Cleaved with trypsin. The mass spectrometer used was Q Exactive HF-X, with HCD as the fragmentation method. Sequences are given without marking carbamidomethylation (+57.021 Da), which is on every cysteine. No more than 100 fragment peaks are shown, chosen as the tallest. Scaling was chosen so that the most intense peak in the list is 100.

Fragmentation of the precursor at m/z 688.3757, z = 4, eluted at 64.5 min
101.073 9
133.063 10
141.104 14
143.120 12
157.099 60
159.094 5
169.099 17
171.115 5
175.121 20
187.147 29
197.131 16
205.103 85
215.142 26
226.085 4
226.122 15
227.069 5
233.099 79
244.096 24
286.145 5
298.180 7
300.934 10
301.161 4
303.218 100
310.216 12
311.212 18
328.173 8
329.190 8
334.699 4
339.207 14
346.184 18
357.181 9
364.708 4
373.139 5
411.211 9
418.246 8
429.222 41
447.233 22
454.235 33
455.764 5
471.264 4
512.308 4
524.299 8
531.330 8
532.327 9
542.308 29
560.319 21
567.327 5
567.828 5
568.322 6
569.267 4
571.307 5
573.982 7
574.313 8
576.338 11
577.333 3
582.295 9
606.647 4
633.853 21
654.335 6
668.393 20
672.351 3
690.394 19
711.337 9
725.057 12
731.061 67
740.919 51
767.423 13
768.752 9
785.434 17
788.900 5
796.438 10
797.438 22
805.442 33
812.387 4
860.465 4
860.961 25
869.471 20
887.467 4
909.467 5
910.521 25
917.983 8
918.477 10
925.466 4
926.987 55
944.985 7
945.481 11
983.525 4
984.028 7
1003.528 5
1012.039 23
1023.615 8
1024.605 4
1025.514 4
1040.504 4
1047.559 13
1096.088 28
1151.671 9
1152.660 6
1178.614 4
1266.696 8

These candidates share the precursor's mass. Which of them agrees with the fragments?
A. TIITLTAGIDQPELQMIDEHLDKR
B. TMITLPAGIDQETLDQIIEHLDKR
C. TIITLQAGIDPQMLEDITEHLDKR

TMITLPAGIDQETLDQIIEHLDKR (B). b and y ions with a match: 8 for A, 31 for B and 8 for C.

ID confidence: confident
Peaks accounted for:
101.073: imm(Q)
141.104: int PA-CO
143.120: int GI-CO
169.099: int PA
171.115: int GI
175.121: y1
187.147: int IT-CO
197.131: int IT-H2O
205.103: a2
215.142: int IT
226.122: int PAG
233.099: b2
244.096: int DQ
286.145: int GID
303.218: y2
328.173: b3-H2O
334.699: y5^2
339.207: int LPAG
346.184: b3
357.181: int IDQ
373.139: int DQE
418.246: y3
429.222: b4-H2O
447.233: b4
454.235: int PAGID
455.764: y7^2
512.308: y8^2
531.330: y4
532.327: a5
542.308: b5-H2O
560.319: b5
567.327: y9-H2O^2
567.828: y9-NH3^2
576.338: y9^2
582.295: int PAGIDQ
633.853: y10^2
668.393: y5
690.394: y11^2
731.061: y19^3
740.919: y12^2
767.423: b8-H2O
768.752: y20^3
785.434: b8
796.438: y13-H2O^2
797.438: y6
805.442: y13^2
860.465: y14-H2O^2
860.961: y14-NH3^2
869.471: y14^2
910.521: y7
917.983: y15-H2O^2
918.477: y15-NH3^2
926.987: y15^2
983.525: y16^2
984.028: y16^2 isotope
1003.528: y17-NH3^2
1012.039: y17^2
1023.615: y8
1047.559: y18^2
1096.088: y19^2
1151.671: y9
1266.696: y10